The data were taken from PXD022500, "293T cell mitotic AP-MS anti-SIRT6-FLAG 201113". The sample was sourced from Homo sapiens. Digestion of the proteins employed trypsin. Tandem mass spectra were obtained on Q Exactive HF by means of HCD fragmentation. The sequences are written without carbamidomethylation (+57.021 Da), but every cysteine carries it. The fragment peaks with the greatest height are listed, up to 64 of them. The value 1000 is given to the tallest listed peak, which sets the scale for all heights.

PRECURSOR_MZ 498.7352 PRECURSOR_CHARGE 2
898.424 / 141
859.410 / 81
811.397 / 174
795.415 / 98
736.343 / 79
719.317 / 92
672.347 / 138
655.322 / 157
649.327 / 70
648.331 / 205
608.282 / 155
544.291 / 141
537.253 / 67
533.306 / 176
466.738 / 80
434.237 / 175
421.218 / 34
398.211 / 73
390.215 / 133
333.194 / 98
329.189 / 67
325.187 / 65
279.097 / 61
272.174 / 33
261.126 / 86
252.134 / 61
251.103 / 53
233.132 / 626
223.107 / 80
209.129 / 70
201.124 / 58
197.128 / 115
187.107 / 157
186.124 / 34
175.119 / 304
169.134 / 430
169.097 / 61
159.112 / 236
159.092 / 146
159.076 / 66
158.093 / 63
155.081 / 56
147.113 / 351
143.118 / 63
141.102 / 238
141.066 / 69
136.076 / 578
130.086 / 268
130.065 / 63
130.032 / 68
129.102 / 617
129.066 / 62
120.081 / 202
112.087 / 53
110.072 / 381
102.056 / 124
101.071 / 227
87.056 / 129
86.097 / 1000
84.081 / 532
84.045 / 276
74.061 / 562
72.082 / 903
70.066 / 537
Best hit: M[Oxidation]LQAM[Oxidation]GWK [0.99]
Elemental formula: C43H69N11O12S2
Monoisotopic mass: 995.4569 Da
Mass error: -1.0 ppm
Cleavages seen: 6 of 7
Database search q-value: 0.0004
Organism: Homo sapiens
Annotated peaks:
| m/z | ion |
|---|---|
| 147.113 | y1 |
| 333.194 | y2 |
| 390.215 | y3 |
| 537.253 | y4 |
| 608.282 | y5 |
| 736.343 | y6 |
| 261.126 | b2 |
| 129.102 | y1-18 |
| 130.086 | y1-17 |
| 544.291 | y5-64 |
| 672.347 | y6-64 |
| 719.317 | y6-17 |
| 197.128 | b2-64 |
| 325.187 | b3-64 |
| 233.132 | a2 |
| 466.738 | precursor-64^2+ |
| 84.045 | Imm-Q-17 |
| 84.081 | Imm-K-17 |
| 86.097 | Imm-L/I |
| 101.071 | Imm-Q |
| 159.092 | Imm-W |